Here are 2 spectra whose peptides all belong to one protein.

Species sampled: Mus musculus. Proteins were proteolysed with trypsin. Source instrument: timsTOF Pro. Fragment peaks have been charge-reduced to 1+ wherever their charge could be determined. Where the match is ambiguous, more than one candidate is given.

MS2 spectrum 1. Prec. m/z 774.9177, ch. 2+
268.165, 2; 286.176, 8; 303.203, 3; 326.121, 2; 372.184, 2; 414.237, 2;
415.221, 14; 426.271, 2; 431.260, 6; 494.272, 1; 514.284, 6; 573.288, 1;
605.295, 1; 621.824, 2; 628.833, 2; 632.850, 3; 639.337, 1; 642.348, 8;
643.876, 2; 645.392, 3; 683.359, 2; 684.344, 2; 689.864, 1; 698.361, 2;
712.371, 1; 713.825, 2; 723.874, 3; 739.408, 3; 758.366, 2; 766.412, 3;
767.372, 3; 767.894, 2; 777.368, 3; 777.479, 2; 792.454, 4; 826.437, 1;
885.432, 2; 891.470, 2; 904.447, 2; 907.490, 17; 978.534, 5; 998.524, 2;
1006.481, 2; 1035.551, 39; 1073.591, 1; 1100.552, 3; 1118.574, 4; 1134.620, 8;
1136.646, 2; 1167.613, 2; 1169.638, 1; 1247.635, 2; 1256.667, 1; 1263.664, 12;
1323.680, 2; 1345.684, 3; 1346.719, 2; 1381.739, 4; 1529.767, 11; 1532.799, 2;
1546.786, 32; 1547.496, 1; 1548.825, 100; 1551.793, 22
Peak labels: 303.203 -> y3 +VGK | 431.260 -> y4 +Q | 645.392 -> y6 +TI | 792.454 -> y7 +F | 907.490 -> y8 +D | 978.534 -> y9 +A | 1035.551 -> y10 +G | 1134.620 -> y11 +V | 1263.664 -> y12 +E | 739.408 -> y13++ +K(+86.04) | 286.176 -> b2 +AK(+86.04) | 415.221 -> b3 +E | 514.284 -> b4 +V | 642.348 -> b6 +GA | 904.447 -> b8 +DF | 1118.574 -> b10 +TI | 1345.684 -> b12 +QV | 414.237 -> y4-NH3 | 268.165 -> b2-H2O | 1100.552 -> b10-H2O | 766.412 -> precursor-NH3++ | 1548.825 -> precursor
Best match: AK(+86.04)EVGADFTIQVGK
Match probability: 0.90

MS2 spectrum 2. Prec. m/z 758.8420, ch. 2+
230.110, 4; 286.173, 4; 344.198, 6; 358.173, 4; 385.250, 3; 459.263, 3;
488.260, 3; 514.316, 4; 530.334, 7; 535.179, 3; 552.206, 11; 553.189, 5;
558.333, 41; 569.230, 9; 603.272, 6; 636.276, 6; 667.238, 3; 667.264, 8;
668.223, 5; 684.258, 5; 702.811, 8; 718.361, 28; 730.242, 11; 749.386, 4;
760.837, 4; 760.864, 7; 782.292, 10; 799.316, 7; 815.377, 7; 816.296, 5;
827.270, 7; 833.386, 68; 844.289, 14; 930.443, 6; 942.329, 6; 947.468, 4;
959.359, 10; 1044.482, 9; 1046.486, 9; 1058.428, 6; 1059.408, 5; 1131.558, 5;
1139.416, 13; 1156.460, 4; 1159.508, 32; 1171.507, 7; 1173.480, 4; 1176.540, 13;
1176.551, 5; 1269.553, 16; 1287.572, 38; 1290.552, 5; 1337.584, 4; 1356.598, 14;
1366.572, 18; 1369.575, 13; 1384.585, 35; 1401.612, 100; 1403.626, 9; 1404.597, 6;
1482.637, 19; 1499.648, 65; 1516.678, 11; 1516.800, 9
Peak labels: 230.110 -> y2 +NP | 358.173 -> y3 +Q | 799.316 -> y7 | 959.359 -> y8 +C(+57.02) | 1173.480 -> y9 +K(+86.04) | 344.198 -> b3 +VMI | 558.333 -> b4 +K(+86.04) | 718.361 -> b5 +C(+57.02) | 833.386 -> b6 +D | 930.443 -> b7 +P | 1044.482 -> b8 +N | 1159.508 -> b9 +D | 1287.572 -> b10 +Q | 1401.612 -> b11 +N | 569.230 -> y5-H2O | 667.264 -> y6-NH3 | 782.292 -> y7-NH3 | 942.329 -> y8-NH3 | 1156.460 -> y9-NH3 | 815.377 -> b6-H2O | 1269.553 -> b10-H2O | 1384.585 -> b11-NH3 | 530.334 -> a4 | 1516.678 -> precursor | 459.263 -> int(MIK(+86.04))
Best match: VMIK(+86.04)C(+57.02)DPNDQNP
Match probability: 0.90

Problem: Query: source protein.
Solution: Sorbitol dehydrogenase (Sord, Q64442).

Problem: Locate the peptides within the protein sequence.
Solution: AKEVGADFTIQVGK (213-226), VMIKCDPNDQNP (346-357).

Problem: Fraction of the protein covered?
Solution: 7% of the sequence (26 out of 357 residues).